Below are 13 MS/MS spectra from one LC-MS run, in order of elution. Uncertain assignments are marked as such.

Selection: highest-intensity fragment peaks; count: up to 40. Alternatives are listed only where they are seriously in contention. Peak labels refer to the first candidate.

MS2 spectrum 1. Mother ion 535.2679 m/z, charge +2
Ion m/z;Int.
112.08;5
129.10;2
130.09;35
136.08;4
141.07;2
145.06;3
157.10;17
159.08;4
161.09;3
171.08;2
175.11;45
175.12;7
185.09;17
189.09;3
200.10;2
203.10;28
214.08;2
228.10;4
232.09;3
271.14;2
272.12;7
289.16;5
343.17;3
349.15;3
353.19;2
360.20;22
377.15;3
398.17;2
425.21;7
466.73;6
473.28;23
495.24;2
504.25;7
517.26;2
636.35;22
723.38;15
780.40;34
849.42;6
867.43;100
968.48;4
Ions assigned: y1 175.12, y2 289.16, y3 360.20, y4 473.28, y5 636.35, y6 723.38, y7 780.40, y8 867.43, y9 968.48, b2 203.10, y3-NH3 343.17, y6-H2O^2 353.19, y8-H2O 849.42, y8-H2O^2 425.21, b2-H2O 185.09, b3-H2O 272.12, a2 175.11, int(SG) 145.06, int(TS-CO) 161.09, int(TS-H2O) 171.08, int(TS) 189.09, int(SGS-H2O) 214.08, int(SGS) 232.09, Y immonium 136.08
Possible peptides:
* TTSGSYIANR | 99%

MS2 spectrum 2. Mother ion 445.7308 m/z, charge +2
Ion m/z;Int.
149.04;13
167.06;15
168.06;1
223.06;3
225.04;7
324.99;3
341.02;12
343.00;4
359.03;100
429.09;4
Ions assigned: nothing assigned
Possible peptides:
* C(cam)HGLIYK | 60%

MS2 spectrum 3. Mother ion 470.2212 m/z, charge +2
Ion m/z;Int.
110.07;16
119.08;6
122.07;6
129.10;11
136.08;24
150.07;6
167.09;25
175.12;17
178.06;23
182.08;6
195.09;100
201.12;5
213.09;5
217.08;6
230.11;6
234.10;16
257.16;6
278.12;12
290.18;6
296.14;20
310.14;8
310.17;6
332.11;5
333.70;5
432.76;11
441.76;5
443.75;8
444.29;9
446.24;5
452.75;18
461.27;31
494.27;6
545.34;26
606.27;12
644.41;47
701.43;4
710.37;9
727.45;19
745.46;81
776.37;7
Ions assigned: y5 446.24, y6 606.27, y8 776.37, y1-H2O 129.10, Y immonium 136.08
Possible peptides:
* YGIC(cam)AGNGK | 90%

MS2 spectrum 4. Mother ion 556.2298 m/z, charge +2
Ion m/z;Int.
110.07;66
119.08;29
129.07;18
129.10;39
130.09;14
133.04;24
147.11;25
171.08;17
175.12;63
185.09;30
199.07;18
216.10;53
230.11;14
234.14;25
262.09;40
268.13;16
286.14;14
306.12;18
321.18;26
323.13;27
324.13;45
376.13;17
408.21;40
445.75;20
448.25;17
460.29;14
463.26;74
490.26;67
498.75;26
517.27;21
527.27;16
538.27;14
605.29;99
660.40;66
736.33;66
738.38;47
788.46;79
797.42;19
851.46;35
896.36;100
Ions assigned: y1 175.12, y4 490.26, y5 605.29, y6 736.33, y7 896.36, b2 216.10, b3 376.13, b2-NH3 199.07, C(cam) immonium 133.04
Possible peptides:
* TNC(cam)MDSLDR | 99%
Likely co-fragmented peptide: DAHQSLLATR (2+), giving b3 324.13, y4 460.29, y6 660.40, y7 788.46

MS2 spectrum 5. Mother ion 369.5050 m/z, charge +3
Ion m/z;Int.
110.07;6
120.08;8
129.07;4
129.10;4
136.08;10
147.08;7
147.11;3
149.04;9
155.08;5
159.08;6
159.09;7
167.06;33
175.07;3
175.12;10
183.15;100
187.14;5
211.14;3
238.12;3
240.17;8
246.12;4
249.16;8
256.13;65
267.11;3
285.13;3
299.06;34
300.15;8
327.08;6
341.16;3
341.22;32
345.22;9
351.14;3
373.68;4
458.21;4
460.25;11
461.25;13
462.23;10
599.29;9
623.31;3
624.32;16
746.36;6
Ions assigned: y1 175.12, y4 462.23, y5 599.29, y5^2 300.15, y6 746.36, y6^2 373.68, b2 175.07, y7-NH3^2 458.21, a2 147.08, H immonium 110.07, F immonium 120.08, W immonium 159.09
Possible peptides:
* SSWFHSAER | 99%

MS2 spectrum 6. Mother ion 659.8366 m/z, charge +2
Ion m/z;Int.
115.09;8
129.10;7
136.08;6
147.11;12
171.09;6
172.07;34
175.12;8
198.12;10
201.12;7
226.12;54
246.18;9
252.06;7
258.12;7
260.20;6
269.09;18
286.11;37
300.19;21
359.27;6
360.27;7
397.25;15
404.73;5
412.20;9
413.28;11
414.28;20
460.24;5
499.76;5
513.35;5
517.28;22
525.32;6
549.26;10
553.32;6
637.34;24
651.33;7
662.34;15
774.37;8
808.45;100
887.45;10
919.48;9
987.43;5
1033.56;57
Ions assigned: y1 147.11, y2 260.20, y3 397.25, y4 525.32, y6 808.45, y6^2 404.73, y8 1033.56, y8^2 517.28, b2 172.07, b3 286.11, y1-H2O 129.10, y7-NH3 919.48, y7-NH3^2 460.24, b3-NH3 269.09, a3 258.12, int(PQ-CO) 198.12, int(PQ) 226.12, int(QPW) 412.20, int(PWQH) 549.26, int(PWQHI) 662.34, int(PQPWQH) 774.37
Possible peptides:
* NGNPQPWQHIK | 99%

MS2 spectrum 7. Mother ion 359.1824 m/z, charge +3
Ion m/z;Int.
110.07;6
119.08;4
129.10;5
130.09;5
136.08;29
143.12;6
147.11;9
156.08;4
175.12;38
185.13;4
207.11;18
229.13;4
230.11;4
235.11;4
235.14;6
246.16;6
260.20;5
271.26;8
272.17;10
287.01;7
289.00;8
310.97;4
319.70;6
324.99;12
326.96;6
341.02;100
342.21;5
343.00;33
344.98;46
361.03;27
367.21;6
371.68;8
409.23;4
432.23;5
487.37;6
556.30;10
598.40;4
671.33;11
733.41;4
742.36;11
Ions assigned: y1 175.12, y2 272.17, y3 409.23, y4 556.30, y5 671.33, y6 742.36, y6^2 371.68, b2 235.11, a2 207.11, H immonium 110.07, Y immonium 136.08
Possible peptides:
* AYVADFHPR | 99%

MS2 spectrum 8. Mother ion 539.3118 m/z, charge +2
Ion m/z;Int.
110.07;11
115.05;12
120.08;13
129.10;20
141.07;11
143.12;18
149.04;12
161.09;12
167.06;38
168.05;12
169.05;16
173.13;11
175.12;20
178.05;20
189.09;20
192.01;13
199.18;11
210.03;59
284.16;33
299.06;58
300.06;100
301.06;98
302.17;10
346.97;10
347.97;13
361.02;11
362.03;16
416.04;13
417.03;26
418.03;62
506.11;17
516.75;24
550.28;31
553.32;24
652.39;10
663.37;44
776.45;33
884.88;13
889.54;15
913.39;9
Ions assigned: y5 550.28, y6 663.37, y7 776.45, y8 889.54, b2 189.09, b3 302.17, y1-H2O 129.10, b3-H2O 284.16, a2 161.09
Possible peptides:
* TSLLLSNTTK | 90%

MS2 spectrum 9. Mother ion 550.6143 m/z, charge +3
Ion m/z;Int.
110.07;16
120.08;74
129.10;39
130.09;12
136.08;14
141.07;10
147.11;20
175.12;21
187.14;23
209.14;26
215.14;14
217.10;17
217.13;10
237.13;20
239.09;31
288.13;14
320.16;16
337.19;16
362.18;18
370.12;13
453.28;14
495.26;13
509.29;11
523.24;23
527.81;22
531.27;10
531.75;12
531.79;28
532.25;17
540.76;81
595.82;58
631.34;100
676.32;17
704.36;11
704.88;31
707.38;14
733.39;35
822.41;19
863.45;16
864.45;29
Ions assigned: y1 147.11, y5 707.38, y6 822.41, y1-H2O 129.10, y1-NH3 130.09, F immonium 120.08
Possible peptides:
* IGDKEWVDGK(gg)NFK | 90%

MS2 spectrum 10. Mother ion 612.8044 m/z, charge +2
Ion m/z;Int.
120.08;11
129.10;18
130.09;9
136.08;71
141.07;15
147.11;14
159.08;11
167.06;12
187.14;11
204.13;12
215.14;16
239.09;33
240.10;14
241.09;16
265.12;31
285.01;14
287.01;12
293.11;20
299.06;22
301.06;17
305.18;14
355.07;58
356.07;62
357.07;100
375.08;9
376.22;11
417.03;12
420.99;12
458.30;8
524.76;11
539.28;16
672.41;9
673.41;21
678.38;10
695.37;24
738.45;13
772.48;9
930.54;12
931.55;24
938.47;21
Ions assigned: y1 147.11, y2 204.13, y3 305.18, y4 376.22, y5 539.28, y7 695.37, y9 938.47, b2 159.08, y1-H2O 129.10, y1-NH3 130.09, y10-H2O^2 524.76, b2-H2O 141.07, Y immonium 136.08
Possible peptides:
* GTQGWGVYATGK | 99%

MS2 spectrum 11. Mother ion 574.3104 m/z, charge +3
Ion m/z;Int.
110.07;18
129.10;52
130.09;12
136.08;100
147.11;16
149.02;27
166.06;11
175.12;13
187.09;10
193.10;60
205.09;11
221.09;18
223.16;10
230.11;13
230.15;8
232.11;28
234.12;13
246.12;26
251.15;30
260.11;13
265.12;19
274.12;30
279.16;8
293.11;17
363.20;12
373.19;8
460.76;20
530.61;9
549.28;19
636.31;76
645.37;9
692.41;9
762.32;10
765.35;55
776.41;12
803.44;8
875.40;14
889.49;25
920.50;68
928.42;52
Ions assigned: y1 147.11, b2 251.15, y1-H2O 129.10, y1-NH3 130.09, a2 223.16, H immonium 110.07
Possible peptides:
* LHTQIQDGHLFNAVK | 60%

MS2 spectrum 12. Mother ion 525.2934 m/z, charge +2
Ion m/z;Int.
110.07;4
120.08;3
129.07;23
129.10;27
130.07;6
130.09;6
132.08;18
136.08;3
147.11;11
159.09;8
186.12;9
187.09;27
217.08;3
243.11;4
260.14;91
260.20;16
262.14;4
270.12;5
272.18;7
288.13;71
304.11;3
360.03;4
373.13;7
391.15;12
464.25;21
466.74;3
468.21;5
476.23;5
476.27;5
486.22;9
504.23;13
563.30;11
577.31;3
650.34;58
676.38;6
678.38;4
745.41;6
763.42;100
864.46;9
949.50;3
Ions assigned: y1 147.11, y4 464.25, y6 678.38, y7 864.46, b2 186.12, y1-H2O 129.10, y1-NH3 130.09, Y immonium 136.08, W immonium 159.09
Possible peptides:
* GKWTIPGYK | 90%
Likely co-fragmented peptide: TWISSSEIK (2+), giving y2 260.20, b2 288.13, y4 476.27, y5 563.30, y6 650.34, y7 763.42, y8 949.50

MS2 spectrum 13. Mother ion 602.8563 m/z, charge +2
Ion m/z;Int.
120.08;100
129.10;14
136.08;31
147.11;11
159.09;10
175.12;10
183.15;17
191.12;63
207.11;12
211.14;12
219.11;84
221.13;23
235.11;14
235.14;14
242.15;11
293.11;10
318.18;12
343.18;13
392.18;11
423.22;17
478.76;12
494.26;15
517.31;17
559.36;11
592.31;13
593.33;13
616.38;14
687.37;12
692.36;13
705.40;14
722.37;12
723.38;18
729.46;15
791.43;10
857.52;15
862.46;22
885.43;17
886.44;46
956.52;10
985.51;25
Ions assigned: y1 175.12, y5 517.31, y6 616.38, y7 729.46, y8 857.52, b2 235.11, a2 207.11, Y immonium 136.08
Possible peptides:
* AYIQLVGTLAR | 99%

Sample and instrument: The sample originates from Phaffia rhodozyma. Sample details: strain: CBS 6938; genotype: wild type; material: cells; time: 12 h culture; extract: K-ε-GG ubiquitin remnant peptide enrichment. Digestion: trypsin. Acquired on Q Exactive HF-X with HCD.